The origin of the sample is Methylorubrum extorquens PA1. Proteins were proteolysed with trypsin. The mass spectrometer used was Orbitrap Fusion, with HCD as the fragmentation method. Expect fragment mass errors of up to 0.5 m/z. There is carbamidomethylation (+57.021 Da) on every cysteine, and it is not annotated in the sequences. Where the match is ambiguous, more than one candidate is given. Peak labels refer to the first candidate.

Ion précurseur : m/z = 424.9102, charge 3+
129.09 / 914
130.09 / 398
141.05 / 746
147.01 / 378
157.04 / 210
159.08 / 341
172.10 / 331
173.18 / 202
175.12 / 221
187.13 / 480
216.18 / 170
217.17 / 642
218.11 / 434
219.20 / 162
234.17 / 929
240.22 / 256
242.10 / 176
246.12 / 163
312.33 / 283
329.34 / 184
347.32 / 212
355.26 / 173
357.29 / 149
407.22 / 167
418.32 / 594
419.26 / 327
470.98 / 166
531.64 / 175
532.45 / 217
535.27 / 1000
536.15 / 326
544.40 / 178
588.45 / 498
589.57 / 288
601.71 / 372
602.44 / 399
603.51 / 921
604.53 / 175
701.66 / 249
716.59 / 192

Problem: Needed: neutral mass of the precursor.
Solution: Take the m/z, subtract 1.00728, multiply what remains by 3, and you get 1271.709 Da.

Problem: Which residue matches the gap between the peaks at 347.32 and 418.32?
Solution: Subtraction gives 71.00, which matches the residue mass of alanine (A) (71.04).

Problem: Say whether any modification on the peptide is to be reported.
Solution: No modification to report.

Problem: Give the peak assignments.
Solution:
- 159.08: a2
- 187.13: b2
- 216.18: y2-18
- 234.17: y2
- 329.34: y3-18
- 347.32: y3
- 418.32: y4
- 470.98: y9-18^2
- 588.45: y6
- 601.71: y11^2

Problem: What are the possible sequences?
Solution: ADQEKLGIALSK
Probability correct: 99%

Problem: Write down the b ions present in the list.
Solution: b2.

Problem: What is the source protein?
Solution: Elongation factor G (fusA, A9W4P8), residues 418 to 429.

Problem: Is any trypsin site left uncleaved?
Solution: Cleavage was missed after K5, for a total of 1.

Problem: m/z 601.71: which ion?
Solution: The ion y11^2 accounts for m/z 601.71: the last 11 residues (DQEKLGIALSK), charge 2+.